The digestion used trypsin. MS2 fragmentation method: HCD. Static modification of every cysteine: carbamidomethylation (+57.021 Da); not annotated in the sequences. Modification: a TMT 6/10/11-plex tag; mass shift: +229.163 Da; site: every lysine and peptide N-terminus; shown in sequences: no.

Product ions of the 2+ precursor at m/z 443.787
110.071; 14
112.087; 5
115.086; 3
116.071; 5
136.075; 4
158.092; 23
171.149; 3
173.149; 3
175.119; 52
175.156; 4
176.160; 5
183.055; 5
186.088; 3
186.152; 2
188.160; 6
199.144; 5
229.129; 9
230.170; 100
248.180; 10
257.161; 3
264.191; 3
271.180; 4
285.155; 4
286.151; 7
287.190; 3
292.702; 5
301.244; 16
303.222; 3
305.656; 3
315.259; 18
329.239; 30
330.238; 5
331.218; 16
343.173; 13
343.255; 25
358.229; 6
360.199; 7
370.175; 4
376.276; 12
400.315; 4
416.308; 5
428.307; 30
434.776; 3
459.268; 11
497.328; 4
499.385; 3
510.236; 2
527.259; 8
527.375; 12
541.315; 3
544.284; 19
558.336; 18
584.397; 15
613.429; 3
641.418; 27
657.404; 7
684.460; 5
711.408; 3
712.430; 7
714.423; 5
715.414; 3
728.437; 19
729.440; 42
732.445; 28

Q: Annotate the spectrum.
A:
y1: 175.119
y4: 360.199
y5: 459.268
y6: 558.336
b1: 329.239
b2: 428.307
b3: 527.375
b4: 584.397
b5: 641.418
y1-17: 158.092
y2-17: 229.129
y3-17: 286.151
y4-17: 343.173
y6-17: 541.315
a1: 301.244
a2: 400.315
a3: 499.385
int GGA: 186.088
int VGGA: 285.155
immonium R-17: 112.087
whole tag: 230.170

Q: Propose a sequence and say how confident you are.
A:
- VVVGGAR (0.99)

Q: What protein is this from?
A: PHD finger protein 3 (Phf3, B2RQG2, Mus musculus), residues 1118 to 1124.